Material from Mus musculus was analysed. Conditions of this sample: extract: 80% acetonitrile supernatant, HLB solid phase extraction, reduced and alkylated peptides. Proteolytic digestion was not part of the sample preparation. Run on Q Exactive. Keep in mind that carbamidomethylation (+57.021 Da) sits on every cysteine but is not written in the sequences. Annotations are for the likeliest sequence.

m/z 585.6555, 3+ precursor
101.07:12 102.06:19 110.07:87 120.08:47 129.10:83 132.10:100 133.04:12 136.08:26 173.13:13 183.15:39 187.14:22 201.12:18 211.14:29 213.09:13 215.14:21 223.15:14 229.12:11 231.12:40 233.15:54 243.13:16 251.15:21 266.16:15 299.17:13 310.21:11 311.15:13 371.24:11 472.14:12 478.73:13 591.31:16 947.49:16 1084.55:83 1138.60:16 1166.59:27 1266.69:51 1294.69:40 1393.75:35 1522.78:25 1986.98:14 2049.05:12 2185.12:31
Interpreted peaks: 132.10 = y1 | 233.15 = y2 | 266.16 = b2 | 947.49 = b8 | 1084.55 = b9 | 591.31 = b10 2+ | 1294.69 = b11 | 1393.75 = b12 | 1522.78 = b13 | 215.14 = y2-H2O | 1266.69 = a11 | 183.15 = int(PI-CO) | 201.12 = int(VE-CO) | 211.14 = int(PI) | 213.09 = int(PD) | 223.15 = int(HL-CO) | 229.12 = int(VE) | 243.13 = int(LE) | 251.15 = int(HL) | 310.21 = int(PIV) | 102.06 = E immonium | 110.07 = H immonium
Best candidate: KHLEINPDHPIVETL
Confidence in the match: 99%
Competing matches: -
Formula: C79H127N21O24
Precursor mass error: +4.8 ppm
Matched intensity: 64%
Bond coverage: 8 of 14
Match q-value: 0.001
Protein match: Heat shock protein HSP 90-beta (Hsp90ab1, P11499)
Location: 624-638
Stretches of unproven order: K1-H2, L3-D8